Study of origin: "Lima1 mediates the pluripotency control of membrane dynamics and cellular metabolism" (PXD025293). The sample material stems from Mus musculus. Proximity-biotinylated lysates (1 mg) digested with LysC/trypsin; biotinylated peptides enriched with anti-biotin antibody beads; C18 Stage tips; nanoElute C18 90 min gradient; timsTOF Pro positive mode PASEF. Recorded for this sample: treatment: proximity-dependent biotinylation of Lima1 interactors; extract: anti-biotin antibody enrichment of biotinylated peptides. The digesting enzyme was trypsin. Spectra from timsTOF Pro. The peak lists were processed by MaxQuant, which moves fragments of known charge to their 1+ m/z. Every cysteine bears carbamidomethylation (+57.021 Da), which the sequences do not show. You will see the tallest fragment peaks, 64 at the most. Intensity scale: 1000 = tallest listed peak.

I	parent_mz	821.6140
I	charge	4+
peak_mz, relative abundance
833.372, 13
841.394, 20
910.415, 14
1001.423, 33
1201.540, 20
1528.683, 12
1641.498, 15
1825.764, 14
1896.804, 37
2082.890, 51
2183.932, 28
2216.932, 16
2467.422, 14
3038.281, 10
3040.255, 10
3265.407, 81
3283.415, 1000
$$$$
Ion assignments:
833.37 y(12)^2
841.39 b(7)
1001.42 b(8)
1201.54 b(10)
1528.68 y(11)
1825.76 y(13)
1896.80 y(14)
2082.89 y(15)
2183.93 y(16)
3283.42 parent
Ranking:
- RPQTWGDCVTWACHHWHTQYCNNIR	strong
Elemental formula: C142H199N47O39S3; Error: +2.2 ppm; Explained intensity: 88%; Source protein: Ubiquitin-like modifier-activating enzyme 1 (Uba1, Q02053); Protein's organism: Mus musculus; Neutral mass: 3282.427 Da; Specificity: one end was not made by the enzyme; Stretches of unproven order: R1-D7, H15-R25